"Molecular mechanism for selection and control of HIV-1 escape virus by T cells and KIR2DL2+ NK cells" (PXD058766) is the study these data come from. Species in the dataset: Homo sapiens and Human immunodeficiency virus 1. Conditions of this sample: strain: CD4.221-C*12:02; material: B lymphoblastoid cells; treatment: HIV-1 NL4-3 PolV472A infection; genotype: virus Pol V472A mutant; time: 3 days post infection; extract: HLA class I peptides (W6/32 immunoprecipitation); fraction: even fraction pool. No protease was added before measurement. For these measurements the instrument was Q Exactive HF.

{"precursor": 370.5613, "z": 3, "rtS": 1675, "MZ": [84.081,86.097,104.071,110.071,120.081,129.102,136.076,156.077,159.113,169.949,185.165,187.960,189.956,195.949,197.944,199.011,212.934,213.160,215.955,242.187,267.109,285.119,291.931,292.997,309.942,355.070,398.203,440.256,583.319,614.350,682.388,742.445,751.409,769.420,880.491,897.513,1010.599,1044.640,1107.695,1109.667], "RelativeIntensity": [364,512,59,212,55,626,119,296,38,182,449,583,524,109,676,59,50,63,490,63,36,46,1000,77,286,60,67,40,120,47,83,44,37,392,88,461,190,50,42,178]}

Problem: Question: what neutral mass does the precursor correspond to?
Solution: Neutral mass: 1108.662 Da; formula: (m/z − 1.00728) × 3.

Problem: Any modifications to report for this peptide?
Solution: Nope.

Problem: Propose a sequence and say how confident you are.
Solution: VIKSVGKIEH - 99%

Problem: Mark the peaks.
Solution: 156.08 -> y1+, 285.12 -> y2+, 398.20 -> y3+, 583.32 -> y5+, 682.39 -> y6+, 769.42 -> y7+, 897.51 -> y8+, 1010.60 -> y9+, 213.16 -> b2+, 267.11 -> y2-H2O+, 751.41 -> y7-H2O+, 880.49 -> y8-NH3+, 440.26 -> y8-H2O++, 185.17 -> a2+, 1109.67 -> precursor+, 84.08 -> imm K-NH3, 86.10 -> imm L/I, 110.07 -> imm H

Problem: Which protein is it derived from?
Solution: DNA damage-binding protein 1 (DDB1, Q16531, Homo sapiens), residues 1061 to 1070.

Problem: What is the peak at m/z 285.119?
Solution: The identity of the m/z 285.119 peak is y2+: the last 2 residues (EH), charge 1+.

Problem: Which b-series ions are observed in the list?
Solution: b2.